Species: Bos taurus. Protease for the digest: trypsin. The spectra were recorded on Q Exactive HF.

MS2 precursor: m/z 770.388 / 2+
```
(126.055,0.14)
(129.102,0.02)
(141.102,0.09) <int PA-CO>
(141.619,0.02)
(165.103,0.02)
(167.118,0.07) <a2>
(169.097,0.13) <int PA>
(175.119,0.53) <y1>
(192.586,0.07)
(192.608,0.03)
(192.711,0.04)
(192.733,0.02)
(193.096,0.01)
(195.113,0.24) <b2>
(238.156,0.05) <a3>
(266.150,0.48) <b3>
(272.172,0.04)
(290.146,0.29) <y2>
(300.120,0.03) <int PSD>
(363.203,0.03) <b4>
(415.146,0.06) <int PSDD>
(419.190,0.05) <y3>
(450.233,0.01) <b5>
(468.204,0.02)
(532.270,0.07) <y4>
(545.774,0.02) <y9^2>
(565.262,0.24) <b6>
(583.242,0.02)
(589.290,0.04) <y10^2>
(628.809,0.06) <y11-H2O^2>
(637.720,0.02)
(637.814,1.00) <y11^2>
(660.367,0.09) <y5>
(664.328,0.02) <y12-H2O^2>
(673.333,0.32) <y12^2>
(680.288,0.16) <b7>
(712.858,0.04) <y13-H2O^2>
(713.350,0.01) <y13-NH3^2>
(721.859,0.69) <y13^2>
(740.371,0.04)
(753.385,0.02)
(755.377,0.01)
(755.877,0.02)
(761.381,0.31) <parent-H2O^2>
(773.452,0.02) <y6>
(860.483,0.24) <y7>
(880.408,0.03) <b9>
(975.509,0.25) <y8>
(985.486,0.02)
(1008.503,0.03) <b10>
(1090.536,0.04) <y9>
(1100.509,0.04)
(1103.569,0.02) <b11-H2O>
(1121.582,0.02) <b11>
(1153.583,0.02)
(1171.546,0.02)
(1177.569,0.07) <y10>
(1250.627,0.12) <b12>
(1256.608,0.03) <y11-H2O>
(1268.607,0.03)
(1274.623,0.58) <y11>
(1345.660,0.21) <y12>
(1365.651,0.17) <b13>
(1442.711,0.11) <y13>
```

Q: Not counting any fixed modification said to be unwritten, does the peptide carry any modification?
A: No.

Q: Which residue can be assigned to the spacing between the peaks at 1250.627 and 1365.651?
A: Observed difference: 115.024. Matching residue: aspartate (D). Residue mass: 115.027.

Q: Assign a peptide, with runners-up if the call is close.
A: PPAPSDDSIKIEDR (near certain, 99%)

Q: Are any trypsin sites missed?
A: No cut occurred after K10, so the count is 1.

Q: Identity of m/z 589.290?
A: m/z: 589.290 | Ion: y10^2 | Description: the last 10 residues (SDDSIKIEDR), charge 2+

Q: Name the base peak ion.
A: For m/z 637.814, the assignment is y11^2: the last 11 residues (PSDDSIKIEDR), charge 2+.

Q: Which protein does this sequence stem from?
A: Heme-binding protein 1 (HEBP1, Q148C9), residues 112 to 125 (not unique: other genes encoding it, 2).